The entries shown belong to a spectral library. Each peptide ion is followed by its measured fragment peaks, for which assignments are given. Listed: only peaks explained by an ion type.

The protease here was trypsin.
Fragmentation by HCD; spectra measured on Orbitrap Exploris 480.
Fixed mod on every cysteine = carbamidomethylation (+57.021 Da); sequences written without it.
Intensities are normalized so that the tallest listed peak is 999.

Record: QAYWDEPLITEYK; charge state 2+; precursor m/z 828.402
```text
'129.102' '131' <y1-H2O>
'130.086' '85' <y1-NH3>
'136.076' '999' <immonium Y>
'147.113' '173' <y1>
'159.092' '772' <immonium W>
'172.108' '509' <a2>
'182.092' '368' <b2-H2O>
'183.077' '92' <b2-NH3>
'183.150' '45' <internal PL-CO>
'200.103' '563' <b2>
'211.144' '143' <internal PL>
'231.097' '72' <internal TE>
'302.113' '165' <internal WD>
'310.176' '378' <y2>
'322.154' '143' <internal YW-CO>
'324.228' '97' <internal PLI>
'342.129' '59' <internal DEP>
'345.156' '147' <b3-H2O>
'346.139' '148' <b3-NH3>
'350.150' '143' <internal YW>
'363.166' '518' <b3>
'421.208' '98' <y3-H2O>
'425.276' '62' <internal PLIT>
'431.156' '87' <internal WDE>
'439.221' '108' <y3>
'455.211' '100' <internal DEPL>
'465.176' '159' <internal YWD>
'532.219' '130' <b4-NH3>
'540.266' '564' <y4>
'554.320' '99' <internal PLITE>
'646.261' '198' <b5-H2O>
'647.246' '82' <b5-NH3>
'653.351' '242' <y5>
'717.384' '70' <internal PLITEY>
'766.439' '76' <y6>
'775.301' '153' <b6-H2O>
'819.400' '208' <precursor-H2O++>
'863.486' '836' <y7>
'974.522' '152' <y8-H2O>
'985.442' '113' <b8-H2O>
'992.528' '295' <y8>
'1098.524' '62' <b9-H2O>
'1107.556' '581' <y9>
'1293.634' '402' <y10>
'1328.604' '79' <b11-H2O>
'1456.699' '219' <y11>
```
Reliability: 0.99

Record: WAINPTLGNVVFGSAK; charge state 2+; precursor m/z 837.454
```text
'129.103' '39' <y1-H2O>
'147.113' '42' <y1>
'157.134' '47' <internal AI-CO>
'159.092' '288' <immonium W>
'171.113' '41' <internal LG>
'181.098' '32' <internal PT-H2O>
'185.129' '37' <internal AI>
'199.107' '67' <internal PT>
'200.139' '67' <y2-H2O>
'212.103' '57' <internal NP>
'218.151' '50' <y2>
'228.136' '90' <internal IN>
'230.129' '400' <a2>
'258.124' '999' <b2>
'299.172' '48' <internal AIN>
'305.184' '37' <y3>
'362.204' '156' <y4>
'371.208' '173' <b3>
'468.222' '89' <b4-NH3>
'483.260' '43' <internal PTLGN>
'485.254' '71' <b4>
'509.272' '267' <y5>
'582.325' '94' <internal PTLGNV>
'595.331' '197' <y12++>
'608.341' '198' <y6>
'666.330' '29' <b6-NH3>
'707.412' '63' <y7>
'821.448' '102' <y8>
'878.472' '526' <y9>
'991.556' '231' <y10>
'1074.599' '32' <y11-H2O>
'1092.606' '177' <y11>
'1171.642' '86' <y12-H2O>
'1189.658' '892' <y12>
'1285.687' '29' <y13-H2O>
'1286.685' '41' <y13-NH3>
'1303.699' '275' <y13>
'1416.787' '63' <y14>
```
Reliability: 0.99